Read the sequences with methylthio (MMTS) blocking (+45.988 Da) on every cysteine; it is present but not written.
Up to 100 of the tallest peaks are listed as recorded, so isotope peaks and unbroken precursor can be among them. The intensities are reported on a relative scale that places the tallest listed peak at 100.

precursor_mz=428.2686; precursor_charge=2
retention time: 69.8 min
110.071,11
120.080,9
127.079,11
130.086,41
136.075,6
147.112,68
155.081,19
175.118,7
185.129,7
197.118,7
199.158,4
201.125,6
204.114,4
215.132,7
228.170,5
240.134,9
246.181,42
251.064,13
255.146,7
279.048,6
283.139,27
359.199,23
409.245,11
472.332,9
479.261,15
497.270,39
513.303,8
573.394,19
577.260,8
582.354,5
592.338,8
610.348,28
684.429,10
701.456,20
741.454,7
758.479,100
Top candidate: PGQTLIVK
Reliability: 99%
Modified residues: none; Matched intensity: 73%; Bond coverage: 6 of 7; Termini: one end was not made by the enzyme
Labelled peaks: y1 +K at 147.112, y2 +V at 246.181, y5 +TLI at 573.394, y6 +Q at 701.456, y7 +G at 758.479, b2 +PG at 155.081, b3 +Q at 283.139, b5 +TL at 497.270, b6 +I at 610.348, y1-NH3 at 130.086, y2-H2O at 228.170, y6-NH3 at 684.429, y7-NH3 at 741.454, b5-H2O at 479.261, b6-H2O at 592.338, a3 at 255.146

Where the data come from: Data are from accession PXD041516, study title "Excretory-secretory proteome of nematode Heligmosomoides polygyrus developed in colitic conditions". This sample is of Heligmosomoides polygyrus bakeri origin. Conditions of this sample: material: excretory-secretory products; time: L4 stage (6 days post infection). Proteins were proteolysed with trypsin. MS instrument: LTQ Orbitrap Elite.